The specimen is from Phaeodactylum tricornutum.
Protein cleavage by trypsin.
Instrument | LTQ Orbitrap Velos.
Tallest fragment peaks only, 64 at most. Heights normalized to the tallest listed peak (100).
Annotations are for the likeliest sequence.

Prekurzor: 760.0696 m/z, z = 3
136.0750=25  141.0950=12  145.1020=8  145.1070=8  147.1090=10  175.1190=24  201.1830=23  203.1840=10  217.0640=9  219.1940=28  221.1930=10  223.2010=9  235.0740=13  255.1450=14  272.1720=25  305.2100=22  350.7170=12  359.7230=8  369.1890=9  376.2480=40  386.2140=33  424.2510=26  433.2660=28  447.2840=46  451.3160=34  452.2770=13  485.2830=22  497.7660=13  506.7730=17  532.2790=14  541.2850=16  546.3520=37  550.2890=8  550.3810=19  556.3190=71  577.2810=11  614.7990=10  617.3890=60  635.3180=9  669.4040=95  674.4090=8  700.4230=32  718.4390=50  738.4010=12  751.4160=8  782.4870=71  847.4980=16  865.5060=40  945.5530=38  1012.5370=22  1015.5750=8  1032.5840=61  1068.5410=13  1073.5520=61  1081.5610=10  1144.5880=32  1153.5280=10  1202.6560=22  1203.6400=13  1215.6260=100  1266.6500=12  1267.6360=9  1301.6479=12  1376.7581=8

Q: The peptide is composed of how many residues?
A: The peptide is 18 residues long.

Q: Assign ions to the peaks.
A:
* 136.0750 = immonium Y
* 175.1190 = y1
* 217.0640 = internal-M[Oxidation]S-H2O
* 235.0740 = internal-M[Oxidation]S
* 255.1450 = y2-NH3
* 272.1720 = y2
* 305.2100 = tag ion
* 369.1890 = y3-NH3
* 386.2140 = y3
* 433.2660 = b2
* 485.2830 = y4
* 546.3520 = b3
* 556.3190 = y5
* 617.3890 = b4
* 669.4040 = y6
* 700.4230 = b5-H2O
* 718.4390 = b5
* 782.4870 = y7
* 847.4980 = b6-H2O
* 865.5060 = b6
* 945.5530 = y8
* 1012.5370 = b7
* 1032.5840 = y9
* 1081.5610 = b8-H2O
* 1202.6560 = y11-CH4SO
* 1266.6500 = y11

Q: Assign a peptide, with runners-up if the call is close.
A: [iTRAQ8plex]-GALATFM[Oxidation]SM[Oxidation]SYILAVNPR
Assignment confidence: secure

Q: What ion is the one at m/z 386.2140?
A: The annotation at m/z 386.2140 is y3, which stands for the last 3 residues (NPR), charge 1+.

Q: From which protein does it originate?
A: Uncharacterized protein (PTTT1_LOCUS1424, A0A8J9SUD2), residues 37 to 54.